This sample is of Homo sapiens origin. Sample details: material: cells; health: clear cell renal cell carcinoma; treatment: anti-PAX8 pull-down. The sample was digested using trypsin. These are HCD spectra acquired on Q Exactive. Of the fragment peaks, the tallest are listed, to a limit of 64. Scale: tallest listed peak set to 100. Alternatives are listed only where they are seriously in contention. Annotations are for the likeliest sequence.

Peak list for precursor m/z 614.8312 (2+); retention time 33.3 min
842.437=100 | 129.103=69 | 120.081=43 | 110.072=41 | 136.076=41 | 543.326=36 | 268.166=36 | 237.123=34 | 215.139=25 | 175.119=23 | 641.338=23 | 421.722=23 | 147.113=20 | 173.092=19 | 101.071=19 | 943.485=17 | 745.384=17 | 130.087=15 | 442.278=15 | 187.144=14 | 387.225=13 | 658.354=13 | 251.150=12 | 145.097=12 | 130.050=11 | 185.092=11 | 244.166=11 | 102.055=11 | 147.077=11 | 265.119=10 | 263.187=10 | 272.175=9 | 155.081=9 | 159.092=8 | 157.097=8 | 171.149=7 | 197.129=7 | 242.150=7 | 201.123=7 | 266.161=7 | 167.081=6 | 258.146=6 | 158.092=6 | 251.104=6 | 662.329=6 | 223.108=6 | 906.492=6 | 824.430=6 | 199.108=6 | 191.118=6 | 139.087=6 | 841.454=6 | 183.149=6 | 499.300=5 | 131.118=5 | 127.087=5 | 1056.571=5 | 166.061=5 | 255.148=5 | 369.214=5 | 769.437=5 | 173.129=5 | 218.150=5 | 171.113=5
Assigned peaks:
842.437: y8
543.326: y5
268.166: b3-H2O
175.119: y1
421.722: y8++
173.092: b2
943.485: y9
745.384: y7
442.278: y4
387.225: b4
658.354: y6
145.097: a2
155.081: b2-H2O
158.092: y1-NH3
824.430: y8-H2O
1056.571: y10
369.214: b4-H2O
Sequences that fit:
#1 ATLTPSN[+0.9840]TPLGR [0.99]
Molecular formula: C52H89N15O19
Theoretical neutral mass: 1227.6459 Da
Mass error: +1.6 ppm
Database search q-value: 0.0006
Protein match: Paired box protein Pax-8 (PAX8, Q06710)
Residues: 276-287
Precursor neutral mass: 1227.648 Da